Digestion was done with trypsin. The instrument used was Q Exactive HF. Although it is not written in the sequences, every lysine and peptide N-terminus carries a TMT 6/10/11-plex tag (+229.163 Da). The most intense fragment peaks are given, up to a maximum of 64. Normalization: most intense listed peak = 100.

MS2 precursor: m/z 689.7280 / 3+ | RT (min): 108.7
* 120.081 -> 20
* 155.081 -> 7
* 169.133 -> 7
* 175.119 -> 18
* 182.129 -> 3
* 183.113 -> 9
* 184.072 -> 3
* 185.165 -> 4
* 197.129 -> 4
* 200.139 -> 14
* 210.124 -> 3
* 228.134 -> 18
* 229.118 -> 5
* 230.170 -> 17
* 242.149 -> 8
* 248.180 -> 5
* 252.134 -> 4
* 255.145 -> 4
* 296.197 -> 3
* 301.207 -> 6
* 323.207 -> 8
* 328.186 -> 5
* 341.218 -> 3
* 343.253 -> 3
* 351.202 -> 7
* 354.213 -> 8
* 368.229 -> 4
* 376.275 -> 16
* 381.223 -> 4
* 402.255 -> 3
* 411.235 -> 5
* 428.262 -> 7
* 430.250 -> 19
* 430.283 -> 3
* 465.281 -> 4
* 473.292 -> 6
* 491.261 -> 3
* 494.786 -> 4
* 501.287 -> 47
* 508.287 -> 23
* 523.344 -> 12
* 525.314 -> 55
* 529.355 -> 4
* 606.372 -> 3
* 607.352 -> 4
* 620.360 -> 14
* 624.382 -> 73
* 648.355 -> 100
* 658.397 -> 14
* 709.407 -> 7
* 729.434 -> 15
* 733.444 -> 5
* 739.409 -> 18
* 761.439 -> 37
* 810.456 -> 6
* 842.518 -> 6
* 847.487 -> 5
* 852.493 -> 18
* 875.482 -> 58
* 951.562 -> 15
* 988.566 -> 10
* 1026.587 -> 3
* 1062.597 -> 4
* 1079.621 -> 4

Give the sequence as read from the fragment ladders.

The precursor at m/z 689.7280 with charge 3+ has a neutral mass of 2066.162 Da.

For the y series, read from the C-terminus and start from water plus a proton (19.018):
y1 175.119: +156.101 = R
y ion 428.262: +253.143 = possibly P + R
y ion 525.314: +97.052 = P
y ion 624.382: +99.068 = V
y ion 739.409: +115.027 = D
y ion 852.493: +113.084 = L/I
y ion 951.562: +99.069 = V
y ion 1079.621: +128.059 = Q
From the final y ion to the whole peptide (MH+): 987.55 = a gap, not read here

b-ion ladder, read starting at the N-terminus, from a single proton (1.007):
b1 301.207: +300.200 = A with the terminal +229.16
b2 430.250: +129.043 = E
b3 501.287: +71.037 = A
b4 648.355: +147.068 = F
b5 761.439: +113.084 = L/I
b6 875.482: +114.043 = N
b7 988.566: +113.084 = L/I

These singly charged ions give only part of the sequence: AEAFLNLQVLDVP<253.143>R. Leu and Ile weigh the same, so both are written L.

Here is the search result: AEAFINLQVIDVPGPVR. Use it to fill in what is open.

253.143 Da is GPV, whose residues add up to 253.143.
The whole peptide comes to 2066.173 Da, against 2066.162 measured.

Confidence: secure, 99%
Fragment assignments:
imm F: 120.081
PG internal: 155.081
VP-CO internal: 169.133
y1: 175.119
VP internal: 197.129
IN-CO internal: 200.139
IN internal: 228.134
ID internal: 229.118
whole tag: 230.170
LQ internal: 242.149
PGP internal: 252.134
b1: 301.207
VID internal: 328.186
INL internal: 341.218
VPGP internal: 351.202
y3-NH3: 354.213
a2: 402.255
y4-NH3: 411.235
y4: 428.262
b2: 430.250
a3: 473.292
b3: 501.287
y5-NH3: 508.287
y5: 525.314
y6-NH3: 607.352
a4: 620.360
y6: 624.382
b4: 648.355
a5: 733.444
y7: 739.409
b5: 761.439
a6: 847.487
y8: 852.493
b6: 875.482
y9: 951.562
b7: 988.566
y10-NH3: 1062.597
y10: 1079.621